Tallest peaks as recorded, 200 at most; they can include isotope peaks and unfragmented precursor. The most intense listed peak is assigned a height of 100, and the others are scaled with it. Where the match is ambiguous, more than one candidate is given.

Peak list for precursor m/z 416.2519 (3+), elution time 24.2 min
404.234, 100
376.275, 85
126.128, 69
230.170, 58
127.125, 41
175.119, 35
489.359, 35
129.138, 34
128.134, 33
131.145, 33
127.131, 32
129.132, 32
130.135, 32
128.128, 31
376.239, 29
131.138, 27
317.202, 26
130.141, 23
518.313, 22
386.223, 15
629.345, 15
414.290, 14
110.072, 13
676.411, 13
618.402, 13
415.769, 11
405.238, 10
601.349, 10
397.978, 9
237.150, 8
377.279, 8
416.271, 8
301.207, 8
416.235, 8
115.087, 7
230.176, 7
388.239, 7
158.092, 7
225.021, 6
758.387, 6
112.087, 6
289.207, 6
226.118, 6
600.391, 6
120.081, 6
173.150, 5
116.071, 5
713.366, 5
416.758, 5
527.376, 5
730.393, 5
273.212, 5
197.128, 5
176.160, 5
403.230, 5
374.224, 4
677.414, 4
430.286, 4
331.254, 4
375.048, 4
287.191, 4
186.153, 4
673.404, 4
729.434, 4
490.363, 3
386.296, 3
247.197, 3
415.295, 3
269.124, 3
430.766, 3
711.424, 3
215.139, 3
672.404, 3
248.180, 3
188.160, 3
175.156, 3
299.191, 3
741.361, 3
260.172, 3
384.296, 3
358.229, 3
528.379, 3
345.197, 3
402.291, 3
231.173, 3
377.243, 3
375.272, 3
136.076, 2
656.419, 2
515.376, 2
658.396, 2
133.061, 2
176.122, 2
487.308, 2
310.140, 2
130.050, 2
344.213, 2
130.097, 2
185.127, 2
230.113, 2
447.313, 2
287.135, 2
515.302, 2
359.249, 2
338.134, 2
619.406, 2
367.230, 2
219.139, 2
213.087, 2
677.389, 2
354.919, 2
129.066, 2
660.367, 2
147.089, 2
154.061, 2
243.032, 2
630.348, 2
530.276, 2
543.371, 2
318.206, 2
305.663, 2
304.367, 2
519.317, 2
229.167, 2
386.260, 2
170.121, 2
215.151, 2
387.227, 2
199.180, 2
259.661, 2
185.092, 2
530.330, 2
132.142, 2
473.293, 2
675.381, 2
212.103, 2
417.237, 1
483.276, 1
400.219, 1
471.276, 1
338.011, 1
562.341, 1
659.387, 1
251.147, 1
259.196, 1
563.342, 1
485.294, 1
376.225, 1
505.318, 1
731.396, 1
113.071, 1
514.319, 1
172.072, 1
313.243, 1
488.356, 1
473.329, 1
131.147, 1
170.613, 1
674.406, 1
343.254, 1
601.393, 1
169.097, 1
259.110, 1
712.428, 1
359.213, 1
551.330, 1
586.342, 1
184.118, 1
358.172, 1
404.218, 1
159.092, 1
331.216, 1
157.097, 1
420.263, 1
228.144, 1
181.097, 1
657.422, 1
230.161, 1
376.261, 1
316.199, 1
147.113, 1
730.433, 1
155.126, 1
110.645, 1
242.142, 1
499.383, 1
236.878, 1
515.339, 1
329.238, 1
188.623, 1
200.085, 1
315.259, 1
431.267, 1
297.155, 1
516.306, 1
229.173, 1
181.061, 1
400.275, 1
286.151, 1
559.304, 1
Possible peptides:
- [TMT6plex]-SSPQEIK[TMT6plex]	95%
PTMs: a TMT 6/10/11-plex tag on the N-terminus and a TMT 6/10/11-plex tag on K7
Chemical formula: C49[13C]8H97N11[15N]2O17
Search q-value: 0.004
Protein match: Ubiquitin conjugation factor E4 A (UBE4A, Q14139)
Residues: 358-364
Neutral mass: 1245.734 Da
Fragment matches: 126.128: tag reporter, 127.125: tag reporter, 127.131: tag reporter, 128.128: tag reporter, 128.134: tag reporter, 129.132: tag reporter, 129.138: tag reporter, 130.135: tag reporter, 130.141: tag reporter, 131.138: tag reporter, 131.145: tag reporter, 131.147: tag reporter, 132.142: tag reporter 13C, 157.097: internal-SP-CO, 185.092: internal-SP, 226.118: internal-PQ, 230.170: cleaved tag, 231.173: cleaved tag 13C, 289.207: a1, 317.202: b1, 318.206: b1 13C, 359.249: y1-NH3, 376.239: a2, 376.275: y1, 377.243: a2 13C, 377.279: y1 13C, 386.223: b2-H2O, 387.227: b2-H2O 13C, 404.234: b2, 405.238: b2 13C, 473.293: a3, 483.276: b3-H2O, 489.359: y2, 490.363: y2 13C, 600.391: y3-H2O, 601.349: a4, 601.393: y3-H2O 13C, 618.402: y3, 619.406: y3 13C, 629.345: b4, 630.348: b4 13C, 729.434: y4-NH3, 730.393: a5, 730.433: y4-NH3 13C, 731.396: a5 13C, 741.361: b5-NH3, 758.387: b5

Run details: This one is from Homo sapiens. The sample: run type: fraction series; material: cells; fraction: 3. Enzyme: trypsin. Measured on Q Exactive HF (HCD).